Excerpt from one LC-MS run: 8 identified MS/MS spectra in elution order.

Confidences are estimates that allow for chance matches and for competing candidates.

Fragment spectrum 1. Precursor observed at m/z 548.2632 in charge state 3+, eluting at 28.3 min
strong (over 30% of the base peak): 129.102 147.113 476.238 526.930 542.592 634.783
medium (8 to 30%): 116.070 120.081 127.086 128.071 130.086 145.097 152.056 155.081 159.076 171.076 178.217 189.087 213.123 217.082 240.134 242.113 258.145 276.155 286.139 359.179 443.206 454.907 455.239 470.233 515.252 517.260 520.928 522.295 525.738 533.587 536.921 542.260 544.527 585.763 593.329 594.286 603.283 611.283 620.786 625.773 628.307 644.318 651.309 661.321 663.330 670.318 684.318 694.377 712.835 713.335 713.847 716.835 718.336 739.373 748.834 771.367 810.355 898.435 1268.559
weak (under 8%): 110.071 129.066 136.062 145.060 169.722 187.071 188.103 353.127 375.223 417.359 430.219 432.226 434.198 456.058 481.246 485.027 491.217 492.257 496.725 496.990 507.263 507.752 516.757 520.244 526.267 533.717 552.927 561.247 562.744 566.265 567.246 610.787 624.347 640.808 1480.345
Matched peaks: 120.081 (imm F), 129.102 (y(1)-H2O), 130.086 (y(1)-NH3), 147.113 (y(1)), 189.087 (a(2)), 217.082 (b(2)), 258.145 (y(2)-H2O), 276.155 (y(2)), 375.223 (y(3)), 476.238 (y(12)^3), 522.295 (y(4)), 526.930 (parent-CH4SO^3), 542.260 (parent-H2O^3), 542.592 (parent-NH3^3), 561.247 (b(10)^2), 593.329 (y(5)), 625.773 (b(11)-H2O^2), 634.783 (b(11)^2), 684.318 (b(12)^2), 694.377 (y(6)), 713.847 (y(12)^2), 739.373 (y(13)-CH4SO^2), 748.834 (b(13)^2), 771.367 (y(13)^2), 898.435 (y(8)), 1268.559 (b(11))
Potential peptides:
- TDDRKEGM[+15.9949]TAFVEK [99%]
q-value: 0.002

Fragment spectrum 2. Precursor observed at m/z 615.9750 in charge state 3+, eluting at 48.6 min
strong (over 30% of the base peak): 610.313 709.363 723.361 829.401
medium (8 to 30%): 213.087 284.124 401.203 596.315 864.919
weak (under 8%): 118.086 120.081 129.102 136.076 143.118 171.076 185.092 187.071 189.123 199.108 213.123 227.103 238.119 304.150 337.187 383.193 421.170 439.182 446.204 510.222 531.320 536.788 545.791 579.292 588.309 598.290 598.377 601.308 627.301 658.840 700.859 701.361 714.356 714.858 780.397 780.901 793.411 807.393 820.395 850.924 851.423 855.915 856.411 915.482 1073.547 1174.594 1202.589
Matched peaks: 118.086 (y(1)), 120.081 (imm F), 185.092 (internal PD-CO), 187.071 (internal DA), 189.123 (y(2)), 199.108 (internal EP-CO), 213.087 (internal PD), 227.103 (internal EP), 284.124 (internal PDA), 304.150 (y(3)), 383.193 (y(4)-H2O), 401.203 (y(4)), 439.182 (internal PEPD), 510.222 (internal PEPDA), 536.788 (b(10)-H2O^2), 545.791 (b(10)^2), 601.308 (b(11)-H2O^2), 610.313 (b(11)^2), 627.301 (y(6)), 658.840 (b(12)^2), 714.356 (b(13)-H2O^2), 714.858 (b(13)-H2O^2+i), 723.361 (b(13)^2), 820.395 (b(15)-H2O^2), 829.401 (b(15)^2), 855.915 (b(16)-H2O^2), 856.411 (b(16)-NH3^2), 864.919 (b(16)^2), 915.482 (b(8)-NH3), 1073.547 (b(10)-NH3), 1202.589 (b(11)-NH3)
Potential peptides:
- SRSQGRFLGTEPEPDAV [90%]
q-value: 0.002

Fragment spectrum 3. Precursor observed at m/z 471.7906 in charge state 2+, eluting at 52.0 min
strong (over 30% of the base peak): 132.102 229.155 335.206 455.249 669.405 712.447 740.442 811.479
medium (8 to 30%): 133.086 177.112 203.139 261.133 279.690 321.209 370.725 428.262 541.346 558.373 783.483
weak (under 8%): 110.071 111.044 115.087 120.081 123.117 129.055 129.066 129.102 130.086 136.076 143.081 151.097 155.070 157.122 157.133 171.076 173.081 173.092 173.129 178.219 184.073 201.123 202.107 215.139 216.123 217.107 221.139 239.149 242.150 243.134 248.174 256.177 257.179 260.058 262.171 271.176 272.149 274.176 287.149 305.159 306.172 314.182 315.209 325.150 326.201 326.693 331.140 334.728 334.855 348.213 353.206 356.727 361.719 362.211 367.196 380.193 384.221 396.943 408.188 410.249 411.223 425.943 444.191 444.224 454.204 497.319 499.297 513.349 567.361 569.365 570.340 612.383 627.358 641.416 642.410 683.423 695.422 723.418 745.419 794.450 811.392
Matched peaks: 115.087 (internal AA-CO), 132.102 (y(1)), 143.081 (internal AA), 173.092 (internal AT), 203.139 (y(2)), 215.139 (internal TL), 239.149 (b(2)-NH3), 242.150 (internal LQ), 256.177 (b(2)), 262.171 (b(5)-H2O^2), 271.176 (b(5)^2), 274.176 (y(3)), 326.201 (b(6)-H2O^2), 326.693 (b(6)-NH3^2), 335.206 (b(6)^2), 361.719 (b(7)-H2O^2), 362.211 (b(7)-NH3^2), 370.725 (b(7)^2), 384.221 (y(4)-H2O), 410.249 (b(4)-H2O), 428.262 (b(4)), 513.349 (a(5)), 541.346 (b(5)), 669.405 (b(6)), 712.447 (a(7)), 723.418 (b(7)-NH3), 740.442 (b(7)), 783.483 (a(8)), 794.450 (b(8)-NH3), 811.479 (b(8))
Potential peptides:
- VRATLQAAL [99%]
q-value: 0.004

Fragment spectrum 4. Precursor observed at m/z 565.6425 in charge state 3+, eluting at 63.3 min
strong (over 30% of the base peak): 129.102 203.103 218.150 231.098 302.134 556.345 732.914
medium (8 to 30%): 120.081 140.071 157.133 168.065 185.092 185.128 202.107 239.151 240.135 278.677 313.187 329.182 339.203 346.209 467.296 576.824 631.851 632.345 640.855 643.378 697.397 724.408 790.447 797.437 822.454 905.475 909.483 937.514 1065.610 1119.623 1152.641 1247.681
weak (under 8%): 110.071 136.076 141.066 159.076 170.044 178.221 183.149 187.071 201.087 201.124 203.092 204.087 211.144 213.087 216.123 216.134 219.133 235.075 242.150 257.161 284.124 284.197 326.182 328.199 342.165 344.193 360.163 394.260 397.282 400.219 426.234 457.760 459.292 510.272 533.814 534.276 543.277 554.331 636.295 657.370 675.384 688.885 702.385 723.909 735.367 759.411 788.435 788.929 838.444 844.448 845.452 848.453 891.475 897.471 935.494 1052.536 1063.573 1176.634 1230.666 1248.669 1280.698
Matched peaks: 120.081 (imm F), 157.133 (internal AL-CO), 183.149 (internal PL-CO), 185.092 (internal SP), 185.128 (internal AL), 201.087 (internal EA), 201.124 (y(2)-NH3), 203.103 (a(2)), 211.144 (internal PL), 213.087 (b(2)-H2O), 216.134 (internal SK), 218.150 (y(2)), 231.098 (b(2)), 242.150 (internal LQ), 257.161 (internal QK), 278.677 (y(5)^2), 284.124 (b(3)-H2O), 302.134 (b(3)), 313.187 (y(6)-H2O^2), 326.182 (internal QSK-H2O), 328.199 (y(3)-H2O), 329.182 (y(3)-NH3), 339.203 (internal PLQ), 344.193 (internal QSK), 346.209 (y(3)), 400.219 (internal ALQS), 426.234 (internal SPLQ), 459.292 (y(4)), 467.296 (internal PLQK), 510.272 (internal SKFF), 543.277 (b(5)), 556.345 (y(5)), 576.824 (y(10)^2), 631.851 (y(11)-H2O^2), 632.345 (y(11)-NH3^2), 640.855 (y(11)^2), 643.378 (y(6)), 688.885 (y(12)-NH3^2), 697.397 (y(12)^2), 723.909 (y(13)-H2O^2), 724.408 (y(13)-NH3^2), 732.914 (y(13)^2), 788.435 (y(14)-H2O^2), 788.929 (y(14)-NH3^2), 790.447 (y(7)), 797.437 (y(14)^2), 905.475 (b(8)), 937.514 (y(8)), 1052.536 (b(9)), 1065.610 (y(9)), 1152.641 (y(10)), 1280.698 (y(11))
Potential peptides:
- TEALQSKFFSPLQKA [99%]
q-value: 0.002

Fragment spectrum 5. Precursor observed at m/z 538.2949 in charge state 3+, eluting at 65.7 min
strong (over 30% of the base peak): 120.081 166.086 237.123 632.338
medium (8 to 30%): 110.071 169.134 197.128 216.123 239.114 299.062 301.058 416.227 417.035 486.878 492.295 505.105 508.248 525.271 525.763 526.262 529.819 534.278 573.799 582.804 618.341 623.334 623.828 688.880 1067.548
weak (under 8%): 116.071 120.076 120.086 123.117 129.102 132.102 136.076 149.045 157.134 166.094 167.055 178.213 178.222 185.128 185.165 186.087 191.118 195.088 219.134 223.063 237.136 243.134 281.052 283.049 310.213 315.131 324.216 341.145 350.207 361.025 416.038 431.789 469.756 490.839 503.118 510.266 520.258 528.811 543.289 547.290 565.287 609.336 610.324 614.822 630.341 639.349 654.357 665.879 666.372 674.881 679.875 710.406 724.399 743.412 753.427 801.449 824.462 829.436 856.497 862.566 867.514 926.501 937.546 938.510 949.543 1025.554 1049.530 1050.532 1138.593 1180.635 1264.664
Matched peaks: 110.071 (imm H), 120.081 (imm F), 157.134 (internal LA-CO), 166.086 (y(1)), 169.134 (internal PV-CO), 185.128 (internal LA), 186.087 (internal AN), 197.128 (internal PV), 237.123 (y(2)), 239.114 (b(2)), 310.213 (internal PVL), 315.131 (internal ANE), 341.145 (internal NEP), 350.207 (y(3)), 469.756 (b(9)^2), 508.248 (b(5)-H2O), 525.271 (b(10)-H2O^2), 525.763 (b(10)-NH3^2), 526.262 (b(5)), 534.278 (b(10)^2), 573.799 (b(11)-H2O^2), 582.804 (b(11)^2), 623.334 (b(12)-H2O^2), 623.828 (b(12)-NH3^2), 632.338 (b(12)^2), 654.357 (b(6)), 679.875 (b(13)-H2O^2), 688.880 (b(13)^2), 724.399 (b(14)^2), 753.427 (b(7)), 824.462 (b(8)), 938.510 (b(9)), 1049.530 (b(10)-H2O), 1050.532 (b(10)-H2O+i), 1067.548 (b(10))
Potential peptides:
- HTSSLKVANEPVLAF [99%]
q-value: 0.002

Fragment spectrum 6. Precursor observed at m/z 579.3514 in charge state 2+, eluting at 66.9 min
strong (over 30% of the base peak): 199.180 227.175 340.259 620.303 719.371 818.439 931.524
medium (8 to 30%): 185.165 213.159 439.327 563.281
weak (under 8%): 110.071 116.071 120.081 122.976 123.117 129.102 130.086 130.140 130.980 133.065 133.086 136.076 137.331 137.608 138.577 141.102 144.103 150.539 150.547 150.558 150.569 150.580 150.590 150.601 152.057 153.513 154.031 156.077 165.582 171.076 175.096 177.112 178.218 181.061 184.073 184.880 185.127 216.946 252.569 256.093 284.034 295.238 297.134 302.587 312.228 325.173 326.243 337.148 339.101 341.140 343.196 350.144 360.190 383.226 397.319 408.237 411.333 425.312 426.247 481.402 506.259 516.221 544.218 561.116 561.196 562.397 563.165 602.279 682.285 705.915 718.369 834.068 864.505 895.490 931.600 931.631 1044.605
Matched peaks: 185.165 (internal LV-CO), 199.180 (a(2)), 213.159 (internal LV), 227.175 (b(2)), 312.228 (internal LVV), 326.243 (internal LLV), 340.259 (b(3)), 411.333 (a(4)), 425.312 (internal LLVV), 439.327 (b(4)), 506.259 (y(4)), 563.281 (y(5)), 620.303 (y(6)), 719.371 (y(7)), 818.439 (y(8)), 931.524 (y(9)), 1044.605 (y(10))
Potential peptides:
- ILLVVGGIQM[+15.9949]V [90%]
- LLIVLTADRSG [5%]
The fragments do not clearly separate these candidates.
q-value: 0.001

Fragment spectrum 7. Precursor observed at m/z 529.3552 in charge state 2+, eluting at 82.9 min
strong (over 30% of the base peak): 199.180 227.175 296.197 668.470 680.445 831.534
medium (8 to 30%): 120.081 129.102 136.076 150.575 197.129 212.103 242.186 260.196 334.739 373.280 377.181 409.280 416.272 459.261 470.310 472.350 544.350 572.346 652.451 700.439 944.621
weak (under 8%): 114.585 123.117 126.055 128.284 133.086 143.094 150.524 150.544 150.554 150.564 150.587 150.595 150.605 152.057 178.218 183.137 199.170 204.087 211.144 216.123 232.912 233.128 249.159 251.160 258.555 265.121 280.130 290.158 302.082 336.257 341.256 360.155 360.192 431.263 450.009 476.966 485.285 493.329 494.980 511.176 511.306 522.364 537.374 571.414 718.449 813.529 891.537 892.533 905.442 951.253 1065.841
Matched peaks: 136.076 (imm Y), 197.129 (internal PV), 199.180 (a(2)), 227.175 (b(2)), 242.186 (y(2)-H2O), 260.196 (y(2)), 296.197 (internal PVV), 334.739 (y(6)^2), 341.256 (internal VIK), 360.192 (internal YPV), 373.280 (y(3)), 409.280 (internal PVVI), 416.272 (y(7)^2), 459.261 (internal YPVV), 472.350 (y(4)), 537.374 (internal PVVIK), 571.414 (y(5)), 668.470 (y(6)), 831.534 (y(7)), 944.621 (y(8))
Potential peptides:
- IIYPVVIKI [99%]
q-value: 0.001

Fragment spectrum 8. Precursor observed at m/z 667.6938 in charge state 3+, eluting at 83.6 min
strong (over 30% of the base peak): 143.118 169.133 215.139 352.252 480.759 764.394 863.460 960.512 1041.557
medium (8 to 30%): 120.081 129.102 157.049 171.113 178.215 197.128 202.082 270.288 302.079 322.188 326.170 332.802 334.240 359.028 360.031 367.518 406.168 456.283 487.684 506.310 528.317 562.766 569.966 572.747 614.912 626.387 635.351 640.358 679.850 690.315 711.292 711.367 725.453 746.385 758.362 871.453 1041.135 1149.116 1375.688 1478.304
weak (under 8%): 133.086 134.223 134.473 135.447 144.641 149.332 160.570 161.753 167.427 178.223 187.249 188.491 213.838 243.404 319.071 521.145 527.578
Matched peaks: 120.081 (imm F), 143.118 (a(2)), 169.133 (internal PV-CO), 171.113 (b(2)), 197.128 (internal PV), 202.082 (internal NS), 322.188 (y(2)), 326.170 (internal PVE), 456.283 (internal LDKV), 480.759 (y(8)^2), 506.310 (y(4)), 626.387 (b(6)), 635.351 (y(5)), 725.453 (b(7)), 746.385 (y(6)-H2O), 764.394 (y(6)), 863.460 (y(7)), 960.512 (y(8)), 1041.557 (b(10)), 1375.688 (y(12))
Potential peptides:
- GILDKVVNSDPVEEAIRF [99%]
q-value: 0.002

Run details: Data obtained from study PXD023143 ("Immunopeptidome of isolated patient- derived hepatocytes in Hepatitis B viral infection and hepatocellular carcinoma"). The sample analysed here came from Homo sapiens. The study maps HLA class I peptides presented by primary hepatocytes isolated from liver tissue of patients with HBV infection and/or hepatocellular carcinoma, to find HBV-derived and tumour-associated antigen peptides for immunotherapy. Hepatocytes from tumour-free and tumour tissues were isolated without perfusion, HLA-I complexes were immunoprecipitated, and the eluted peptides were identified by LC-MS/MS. Sample details: extract: HLA-I bound peptides (immunoprecipitation). Note that the peptides were measured with no protease digestion. Fragmentation by HCD; spectra measured on Orbitrap Fusion Lumos.